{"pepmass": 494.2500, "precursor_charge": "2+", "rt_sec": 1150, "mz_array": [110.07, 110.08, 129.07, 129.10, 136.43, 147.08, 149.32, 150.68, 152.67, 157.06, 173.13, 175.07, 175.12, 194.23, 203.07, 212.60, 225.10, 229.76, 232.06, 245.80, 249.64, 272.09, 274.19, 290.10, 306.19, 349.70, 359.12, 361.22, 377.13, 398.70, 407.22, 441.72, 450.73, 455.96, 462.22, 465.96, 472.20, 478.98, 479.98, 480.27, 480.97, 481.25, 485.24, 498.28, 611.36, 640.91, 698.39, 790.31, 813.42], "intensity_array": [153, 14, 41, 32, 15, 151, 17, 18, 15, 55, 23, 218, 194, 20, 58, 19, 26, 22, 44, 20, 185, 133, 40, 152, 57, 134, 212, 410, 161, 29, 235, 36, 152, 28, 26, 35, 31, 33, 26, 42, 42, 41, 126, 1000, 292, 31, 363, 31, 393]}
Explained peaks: 110.07: imm H | 147.08: a2 | 157.06: b2-18 | 175.07: b2 | 175.12: y1 | 203.07: internal SD | 225.10: internal HS | 249.64: y4(2+) | 272.09: b3-18 | 274.19: y2 | 290.10: b3 | 306.19: y5(2+) | 349.70: y6(2+) | 359.12: b4-18 | 361.22: y3 | 377.13: b4 | 398.70: y7-17(2+) | 407.22: y7(2+) | 441.72: y8-18(2+) | 450.73: y8(2+) | 472.20: b5-18 | 480.27: y4-18 | 481.25: y4-17 | 485.24: precursor-18(2+) | 498.28: y4 | 611.36: y5 | 698.39: y6 | 813.42: y7
Proposed peptide: SSDSIHSVR
Reliability: strong
Other candidates: none
Modifications: none
Chemical formula: C39H66N14O16
Calculated monoisotopic mass: 986.4781 Da
Error: +7.4 ppm
Explained intensity: 90%
Cleavages seen: 8 of 8
Precursor neutral mass: 986.485 Da
Residues whose order the peaks leave open: none

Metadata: Material from Homo sapiens was analysed. Peptide fragmentation: HCD.